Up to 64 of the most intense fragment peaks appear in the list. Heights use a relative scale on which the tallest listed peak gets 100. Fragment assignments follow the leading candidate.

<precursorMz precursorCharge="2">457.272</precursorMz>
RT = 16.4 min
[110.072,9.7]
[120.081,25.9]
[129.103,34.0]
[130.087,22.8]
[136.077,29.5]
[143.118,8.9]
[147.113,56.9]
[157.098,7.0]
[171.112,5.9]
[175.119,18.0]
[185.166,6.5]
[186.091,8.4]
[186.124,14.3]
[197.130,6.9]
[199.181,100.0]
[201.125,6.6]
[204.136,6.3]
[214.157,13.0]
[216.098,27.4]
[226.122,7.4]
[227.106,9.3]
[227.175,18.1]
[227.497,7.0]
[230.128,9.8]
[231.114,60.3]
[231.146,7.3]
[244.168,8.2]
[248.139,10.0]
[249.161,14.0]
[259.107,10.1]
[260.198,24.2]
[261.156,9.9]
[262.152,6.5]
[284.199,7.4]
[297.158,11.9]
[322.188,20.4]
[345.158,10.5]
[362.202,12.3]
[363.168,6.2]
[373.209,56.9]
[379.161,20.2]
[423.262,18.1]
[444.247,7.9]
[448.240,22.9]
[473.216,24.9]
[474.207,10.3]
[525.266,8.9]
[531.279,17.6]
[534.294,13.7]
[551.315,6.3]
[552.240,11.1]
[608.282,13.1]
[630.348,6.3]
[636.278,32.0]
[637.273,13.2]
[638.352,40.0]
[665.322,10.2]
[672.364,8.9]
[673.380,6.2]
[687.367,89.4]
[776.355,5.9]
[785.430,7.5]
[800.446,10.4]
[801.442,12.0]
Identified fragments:
ion	m/z
y1	147.113
y3	373.209
y4	444.247
y5	531.279
y6	630.348
y7	687.367
y8	800.446
b2	227.175
b3	284.199
y1-H2O	129.103
y1-NH3	130.087
a2	199.181
Match: LIGVSAPEK
Posterior probability: 99%
PTMs: none
Theoretical neutral mass: 912.5280 Da
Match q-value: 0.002
Order not shown by the fragments: P7-E8

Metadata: Proteolysis: trypsin. Recorded with HCD fragmentation (instrument: Q Exactive HF).